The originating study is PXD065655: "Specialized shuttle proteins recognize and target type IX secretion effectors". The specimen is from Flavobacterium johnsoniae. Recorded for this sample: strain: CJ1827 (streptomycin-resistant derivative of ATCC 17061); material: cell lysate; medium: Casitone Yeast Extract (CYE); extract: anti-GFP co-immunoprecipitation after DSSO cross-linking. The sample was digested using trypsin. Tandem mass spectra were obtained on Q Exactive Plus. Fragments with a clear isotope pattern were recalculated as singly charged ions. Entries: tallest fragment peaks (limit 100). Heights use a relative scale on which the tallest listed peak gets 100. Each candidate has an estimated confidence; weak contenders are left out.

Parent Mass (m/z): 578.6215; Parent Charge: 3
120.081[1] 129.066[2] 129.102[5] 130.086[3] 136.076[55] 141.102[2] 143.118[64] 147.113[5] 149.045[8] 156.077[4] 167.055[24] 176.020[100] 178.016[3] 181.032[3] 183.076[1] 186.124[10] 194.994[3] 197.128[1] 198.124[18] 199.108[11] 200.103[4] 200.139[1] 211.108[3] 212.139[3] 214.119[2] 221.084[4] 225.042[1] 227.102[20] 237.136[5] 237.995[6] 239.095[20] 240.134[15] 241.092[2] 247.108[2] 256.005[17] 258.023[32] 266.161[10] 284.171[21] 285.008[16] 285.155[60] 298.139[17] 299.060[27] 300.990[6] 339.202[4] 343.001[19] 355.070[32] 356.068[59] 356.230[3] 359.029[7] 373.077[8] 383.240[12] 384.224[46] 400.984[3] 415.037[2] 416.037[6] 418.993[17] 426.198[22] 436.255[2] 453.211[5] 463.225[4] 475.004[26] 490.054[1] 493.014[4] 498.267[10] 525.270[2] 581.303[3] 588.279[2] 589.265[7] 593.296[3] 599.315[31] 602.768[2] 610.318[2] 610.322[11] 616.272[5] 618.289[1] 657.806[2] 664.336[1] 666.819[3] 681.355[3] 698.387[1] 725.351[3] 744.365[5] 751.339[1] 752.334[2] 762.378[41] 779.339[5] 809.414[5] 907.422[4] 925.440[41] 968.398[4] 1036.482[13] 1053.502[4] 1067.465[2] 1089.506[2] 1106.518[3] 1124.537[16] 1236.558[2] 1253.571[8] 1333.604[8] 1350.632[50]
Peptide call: (+57.02)-LNVPEAQYYTDVHK (prob. 75%)
Precursor neutral mass: 1732.843 Da
What each peak is: y1 at 147.11, y2 at 284.17, y3 at 383.24, y4 at 498.27, y5 at 599.32, y6 at 762.38, y7 at 925.44, y7^2 at 463.23, y8 at 1053.50, y9 at 1124.54, y10 at 1253.57, y11 at 1350.63, y12^2 at 725.35, b2 at 285.16, b3 at 384.22, b5 at 610.32, b6 at 681.36, b7 at 809.41, y1-18 at 129.10, y1-17 at 130.09, y2-18 at 266.16, y5-18 at 581.30, y6-18 at 744.37, y7-18 at 907.42, y8-17 at 1036.48, y9-18 at 1106.52, y10-17 at 1236.56, y10-18^2 at 618.29, y11-18^2 at 666.82, b5-17 at 593.30, b6-17 at 664.34, b11-18 at 1333.60, a1 at 143.12, a3 at 356.23, internal NV-28 at 186.12, internal VP at 197.13, internal PE-28 at 199.11, internal AQ at 200.10, internal NV at 214.12, internal PE at 227.10, internal VH at 237.14, internal PEA at 298.14, internal PEAQ at 426.20, internal TDVH at 453.21, internal PEAQY at 589.27, imm(Y) at 136.08